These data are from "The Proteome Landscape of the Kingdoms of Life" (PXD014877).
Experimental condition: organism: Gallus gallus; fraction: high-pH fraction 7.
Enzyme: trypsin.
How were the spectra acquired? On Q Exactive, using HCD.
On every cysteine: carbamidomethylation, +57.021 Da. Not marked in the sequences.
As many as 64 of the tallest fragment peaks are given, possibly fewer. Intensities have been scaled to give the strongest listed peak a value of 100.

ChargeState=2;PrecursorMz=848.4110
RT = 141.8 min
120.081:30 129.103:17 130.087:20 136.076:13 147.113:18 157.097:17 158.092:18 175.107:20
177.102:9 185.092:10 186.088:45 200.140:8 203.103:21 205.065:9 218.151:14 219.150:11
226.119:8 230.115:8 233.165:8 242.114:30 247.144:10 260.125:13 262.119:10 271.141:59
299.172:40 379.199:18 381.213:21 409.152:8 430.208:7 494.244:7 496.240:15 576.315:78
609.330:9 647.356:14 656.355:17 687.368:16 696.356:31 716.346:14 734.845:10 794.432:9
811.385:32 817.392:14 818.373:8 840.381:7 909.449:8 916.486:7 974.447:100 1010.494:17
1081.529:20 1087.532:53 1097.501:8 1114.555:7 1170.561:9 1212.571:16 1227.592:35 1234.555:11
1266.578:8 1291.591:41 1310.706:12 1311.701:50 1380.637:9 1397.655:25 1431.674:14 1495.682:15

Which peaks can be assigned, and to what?
y1 147.113
y5 576.315
y6 647.356
y8 909.449
y9 1010.494
y10 1081.529
y11 1212.571
y13 1397.655
b2 186.088
b3 299.172
y1-H2O 129.103
y1-NH3 130.087
y13-NH3 1380.637
a2 158.092
int. APG 226.119
int. PGFQ 430.208
imm F 120.081

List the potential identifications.
NAIGQMATDFAPGFQK (0.99)

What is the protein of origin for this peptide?
Importin-5 (IPO5, A0A8V0XP15, Gallus gallus), residues 483 to 498.